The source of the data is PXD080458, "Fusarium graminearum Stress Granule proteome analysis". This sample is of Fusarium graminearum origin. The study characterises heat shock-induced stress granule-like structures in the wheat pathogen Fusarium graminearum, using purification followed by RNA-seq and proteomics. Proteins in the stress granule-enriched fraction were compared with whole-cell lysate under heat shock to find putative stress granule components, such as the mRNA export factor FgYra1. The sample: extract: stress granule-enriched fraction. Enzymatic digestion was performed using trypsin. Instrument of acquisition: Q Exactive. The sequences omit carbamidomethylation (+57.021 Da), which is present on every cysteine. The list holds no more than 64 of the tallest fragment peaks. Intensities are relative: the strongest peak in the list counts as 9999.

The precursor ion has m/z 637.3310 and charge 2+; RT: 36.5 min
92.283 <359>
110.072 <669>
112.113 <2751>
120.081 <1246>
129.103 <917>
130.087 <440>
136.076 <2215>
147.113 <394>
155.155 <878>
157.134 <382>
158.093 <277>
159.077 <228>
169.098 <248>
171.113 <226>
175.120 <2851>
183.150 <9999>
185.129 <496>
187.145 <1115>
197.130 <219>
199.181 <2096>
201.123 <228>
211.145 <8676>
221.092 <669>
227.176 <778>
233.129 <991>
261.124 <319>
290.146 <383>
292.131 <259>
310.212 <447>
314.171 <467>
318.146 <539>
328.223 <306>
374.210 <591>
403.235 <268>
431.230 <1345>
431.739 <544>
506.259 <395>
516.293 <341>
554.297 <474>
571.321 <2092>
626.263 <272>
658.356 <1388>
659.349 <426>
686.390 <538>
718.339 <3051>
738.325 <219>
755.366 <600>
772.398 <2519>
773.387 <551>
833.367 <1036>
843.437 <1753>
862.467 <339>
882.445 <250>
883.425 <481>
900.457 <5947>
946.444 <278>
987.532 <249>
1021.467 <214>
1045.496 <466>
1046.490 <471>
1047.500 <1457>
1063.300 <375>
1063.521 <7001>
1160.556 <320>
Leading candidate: (+26)-LAYGANSPALDR (0.85)
Modified residues: an acetaldehyde adduct on the N-terminus; Precursor mass error: +0.9 ppm; Bond coverage: 9 of 11; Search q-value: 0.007; Organism: Gibberella zeae; Precursor neutral mass: 1272.647 Da; Order not shown by the fragments: L1-A2, P8-A9
Assigned peaks:
175.120,y1
290.146,y2
403.235,y3
571.321,y5
658.356,y6
772.398,y7
843.437,y8
900.457,y9
1063.521,y10
211.145,b2
374.210,b3
431.230,b4
158.093,y1-NH3
554.297,y5-NH3
755.366,y7-NH3
882.445,y9-H2O
883.425,y9-NH3
1046.490,y10-NH3
112.113,a1
183.150,a2
157.134,int. AL-CO
169.098,int. PA
185.129,int. AL
221.092,int. YG
292.131,int. AYG
136.076,immonium Y